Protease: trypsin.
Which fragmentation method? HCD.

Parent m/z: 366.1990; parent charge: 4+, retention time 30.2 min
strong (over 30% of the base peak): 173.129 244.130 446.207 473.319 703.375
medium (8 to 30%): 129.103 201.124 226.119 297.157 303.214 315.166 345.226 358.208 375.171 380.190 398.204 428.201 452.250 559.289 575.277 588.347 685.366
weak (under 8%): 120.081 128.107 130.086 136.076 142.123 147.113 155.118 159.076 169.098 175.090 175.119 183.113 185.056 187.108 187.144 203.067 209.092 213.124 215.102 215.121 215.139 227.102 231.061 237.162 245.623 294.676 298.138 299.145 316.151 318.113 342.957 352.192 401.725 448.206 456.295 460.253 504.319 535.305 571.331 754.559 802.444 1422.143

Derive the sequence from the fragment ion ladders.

The uncharged mass of the precursor at m/z 366.1990 (4+) is 1460.767 Da.

The y ladder begins at 19.018 (water plus a proton) and is read from the C-terminus:
y1 147.113: +128.095 = K
y2 303.214: +156.101 = R
y4 473.319: +170.105 = tentatively A + V, or G + L/I, order unknown
y5 588.347: +115.028 = D
y6 703.375: +115.028 = D
y7 802.444: +99.069 = V
From the final y ion to the full peptide (MH+): 659.33 = a gap, not read here

Reading the b ions from the N-terminus, with a proton (1.007) as the start:
b2 244.130: +243.123 = tentatively D + K, or R + S, order unknown
b3 315.166: +71.036 = A
b4 446.207: +131.041 = M
b5 559.289: +113.082 = L/I

The complement of y 802.444 lies 101.05 from b 559.289: T

What the steps support is [243.123]AMLTVDD[170.105]RK; they leave the rest open. I and L are not distinguished.

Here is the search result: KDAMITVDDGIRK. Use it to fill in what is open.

The gap of 243.123 is KD, calculated 243.122.
The gap of 170.105 is GI, calculated 170.106.
The whole peptide comes to 1460.766 Da, against 1460.767 measured.

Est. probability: 0.99
Marked peaks: y1-H2O (129.103), y1-NH3 (130.086), y1 (147.113), int TV-CO (173.129), int TV-H2O (183.113), int VD-CO (187.108), int IT-CO (187.144), int TV (201.124), int DD-CO (203.067), int VD (215.102), int IT (215.139), b2-H2O (226.119), b2-NH3 (227.102), int DD (231.061), y4++ (237.162), b2 (244.130), y5++ (294.676), b3-H2O (297.157), b3-NH3 (298.138), y2 (303.214), b3 (315.166), int TVD (316.151), int DAM (318.113), y6++ (352.192), y7++ (401.725), b4-H2O (428.201), b4 (446.207), y8++ (452.250), y4-NH3 (456.295), y4 (473.319), b5 (559.289), y5 (588.347), y6-H2O (685.366), y6 (703.375), y7 (802.444)